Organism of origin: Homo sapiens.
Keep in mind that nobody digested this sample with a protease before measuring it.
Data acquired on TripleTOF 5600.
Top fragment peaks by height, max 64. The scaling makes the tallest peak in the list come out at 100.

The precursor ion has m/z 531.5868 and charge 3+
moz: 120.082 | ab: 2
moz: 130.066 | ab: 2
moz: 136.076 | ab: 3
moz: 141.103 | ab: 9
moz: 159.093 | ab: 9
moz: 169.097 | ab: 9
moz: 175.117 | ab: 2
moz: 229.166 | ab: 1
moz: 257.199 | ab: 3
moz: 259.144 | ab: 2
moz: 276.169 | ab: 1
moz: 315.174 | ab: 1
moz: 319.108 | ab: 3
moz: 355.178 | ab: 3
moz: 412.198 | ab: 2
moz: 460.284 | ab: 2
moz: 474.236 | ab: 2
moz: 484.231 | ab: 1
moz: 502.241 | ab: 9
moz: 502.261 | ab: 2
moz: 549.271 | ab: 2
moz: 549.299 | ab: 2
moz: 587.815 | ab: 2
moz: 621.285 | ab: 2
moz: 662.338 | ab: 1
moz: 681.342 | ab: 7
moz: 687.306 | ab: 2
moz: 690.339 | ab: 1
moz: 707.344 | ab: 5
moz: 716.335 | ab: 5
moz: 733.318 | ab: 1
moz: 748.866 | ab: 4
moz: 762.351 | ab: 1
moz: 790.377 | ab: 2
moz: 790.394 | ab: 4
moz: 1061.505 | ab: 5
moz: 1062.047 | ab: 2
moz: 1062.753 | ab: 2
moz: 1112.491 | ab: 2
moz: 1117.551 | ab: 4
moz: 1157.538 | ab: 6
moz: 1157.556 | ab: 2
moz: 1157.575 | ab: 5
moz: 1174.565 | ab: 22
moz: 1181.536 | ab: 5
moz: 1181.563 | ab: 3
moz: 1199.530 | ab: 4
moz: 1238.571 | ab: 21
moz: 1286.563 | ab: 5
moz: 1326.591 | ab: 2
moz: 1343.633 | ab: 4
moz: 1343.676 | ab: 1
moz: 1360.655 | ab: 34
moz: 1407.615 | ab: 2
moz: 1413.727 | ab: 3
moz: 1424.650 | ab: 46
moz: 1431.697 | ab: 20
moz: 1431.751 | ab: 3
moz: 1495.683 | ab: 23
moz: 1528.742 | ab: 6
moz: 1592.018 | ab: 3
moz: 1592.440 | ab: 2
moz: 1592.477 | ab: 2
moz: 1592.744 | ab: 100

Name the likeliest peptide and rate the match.
1. PAWGGGGRM[+15.9949]GTWSTR | 99%

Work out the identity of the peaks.
mz,ion
141.103,a2
159.093,W immonium
169.097,b2
175.117,y1
259.144,y2-NH3
276.169,y2
355.178,b3
412.198,b4
549.271,y4
707.344,y6
1117.551,y11-CH4SO
1174.565,y12-CH4SO
1181.536,y11
1238.571,y12
1360.655,y13-CH4SO
1407.615,y13-NH3
1424.650,y13
1495.683,y14
1592.744,precursor

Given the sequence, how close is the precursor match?
theoretical_mz=531.5844; error=+4.5 ppm.

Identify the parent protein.
B-lymphocyte antigen CD19 (CD19, P15391), residues 542 to 556.

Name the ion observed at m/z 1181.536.
m/z 1181.536 = y11; the last 11 residues (GGGRMGTWSTR), charge 1+.

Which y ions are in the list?
y1, y2, y4, y6, y11, y12, y13 and y14.